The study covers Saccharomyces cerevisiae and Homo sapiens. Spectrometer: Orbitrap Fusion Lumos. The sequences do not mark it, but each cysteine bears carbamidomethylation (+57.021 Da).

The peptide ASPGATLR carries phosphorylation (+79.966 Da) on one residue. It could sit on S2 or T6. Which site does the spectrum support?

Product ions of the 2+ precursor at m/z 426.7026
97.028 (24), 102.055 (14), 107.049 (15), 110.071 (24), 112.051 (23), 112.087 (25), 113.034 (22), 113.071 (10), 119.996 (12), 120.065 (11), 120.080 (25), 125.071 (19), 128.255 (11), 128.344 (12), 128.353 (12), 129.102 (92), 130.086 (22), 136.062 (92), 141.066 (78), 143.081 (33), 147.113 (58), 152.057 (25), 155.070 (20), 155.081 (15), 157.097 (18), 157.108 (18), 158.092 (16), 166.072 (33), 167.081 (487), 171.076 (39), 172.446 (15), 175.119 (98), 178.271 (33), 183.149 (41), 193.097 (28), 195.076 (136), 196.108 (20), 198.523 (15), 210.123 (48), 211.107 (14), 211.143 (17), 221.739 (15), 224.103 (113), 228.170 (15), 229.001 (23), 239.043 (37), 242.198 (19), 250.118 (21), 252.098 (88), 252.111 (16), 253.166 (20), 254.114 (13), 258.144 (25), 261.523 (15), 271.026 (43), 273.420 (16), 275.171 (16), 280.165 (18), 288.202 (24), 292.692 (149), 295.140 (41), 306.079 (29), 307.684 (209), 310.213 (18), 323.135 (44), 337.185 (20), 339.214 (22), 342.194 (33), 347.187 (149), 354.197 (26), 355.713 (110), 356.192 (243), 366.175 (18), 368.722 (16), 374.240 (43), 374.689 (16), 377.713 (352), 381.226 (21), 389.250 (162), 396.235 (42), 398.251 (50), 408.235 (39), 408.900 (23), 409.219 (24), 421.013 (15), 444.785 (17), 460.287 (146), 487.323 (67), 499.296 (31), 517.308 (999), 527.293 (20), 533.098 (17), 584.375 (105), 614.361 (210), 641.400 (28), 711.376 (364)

S2, not T6, is consistent with y6^2 at 307.684, y5 at 517.308 and y6 at 614.361. The answer is S2, corresponding to AS(ph)PGATLR.

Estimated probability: 99%
Peak labels: 112.087 is immonium R-NH3, 141.066 is b2-H3PO4, 157.108 is y1-H2O, 158.092 is y1-NH3, 175.119 is y1, 239.043 is b2, 288.202 is y2, 295.140 is b4-H3PO4, 307.684 is y6^2, 342.194 is y7-H3PO4^2, 366.175 is b5-H3PO4, 377.713 is precursor-H3PO4^2, 389.250 is y3, 460.287 is y4, 499.296 is y5-H2O, 517.308 is y5, 614.361 is y6